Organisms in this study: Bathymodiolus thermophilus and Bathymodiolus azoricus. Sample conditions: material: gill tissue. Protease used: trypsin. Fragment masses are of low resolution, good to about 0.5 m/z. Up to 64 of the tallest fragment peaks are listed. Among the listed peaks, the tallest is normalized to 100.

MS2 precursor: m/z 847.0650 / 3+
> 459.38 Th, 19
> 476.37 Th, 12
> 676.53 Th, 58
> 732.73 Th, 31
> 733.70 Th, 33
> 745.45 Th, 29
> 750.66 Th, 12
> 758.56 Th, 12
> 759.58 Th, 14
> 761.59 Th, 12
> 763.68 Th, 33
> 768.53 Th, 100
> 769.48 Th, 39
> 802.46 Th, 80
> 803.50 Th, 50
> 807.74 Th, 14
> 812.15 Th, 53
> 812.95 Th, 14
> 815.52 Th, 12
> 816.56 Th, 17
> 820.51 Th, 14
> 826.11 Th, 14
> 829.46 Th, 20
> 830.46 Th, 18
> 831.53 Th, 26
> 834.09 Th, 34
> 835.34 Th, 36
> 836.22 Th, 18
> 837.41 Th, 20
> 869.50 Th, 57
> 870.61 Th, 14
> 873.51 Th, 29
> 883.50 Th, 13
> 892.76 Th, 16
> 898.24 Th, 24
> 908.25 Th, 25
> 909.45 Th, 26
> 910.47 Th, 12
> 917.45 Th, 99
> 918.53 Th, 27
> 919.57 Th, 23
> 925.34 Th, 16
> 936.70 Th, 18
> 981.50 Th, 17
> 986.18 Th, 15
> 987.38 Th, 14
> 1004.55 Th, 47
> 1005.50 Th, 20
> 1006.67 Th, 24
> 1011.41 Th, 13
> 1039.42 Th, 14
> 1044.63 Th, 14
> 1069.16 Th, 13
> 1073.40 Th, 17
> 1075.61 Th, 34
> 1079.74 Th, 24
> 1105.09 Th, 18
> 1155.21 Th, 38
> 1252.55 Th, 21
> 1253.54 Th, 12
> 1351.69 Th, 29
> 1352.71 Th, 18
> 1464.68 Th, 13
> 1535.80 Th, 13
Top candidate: TMQDGDLNYDVVIASPDAM(ox)GVVGR
Certainty: probable, 90%
Alternative assignments: none in contention
PTMs: oxidation on M19
Bonds covered: 8 of 23
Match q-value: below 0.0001
Neutral mass: 2538.173 Da
Stretches of unproven order: T1-D4, G5-V11, D17-V21, V22-R24
Assigned peaks: b14^2 (768.53) | y9 (917.45) | b12^2 (676.53) | b15^2 (812.15) | y10 (1004.55) | y11 (1075.61) | b13^2 (732.73) | b12 (1351.69) | y9 iso1 (918.53) | b11 (1252.55) | y10 iso1 (1005.50) | y9^2 or b4-17 (459.38) | b21^2 (1105.09) | b12 iso1 (1352.71) | y8 (820.51) | b14-18^2 (759.58) | b13 (1464.68) | b14 (1535.80) | b4 (476.37) | b11 iso1 (1253.54)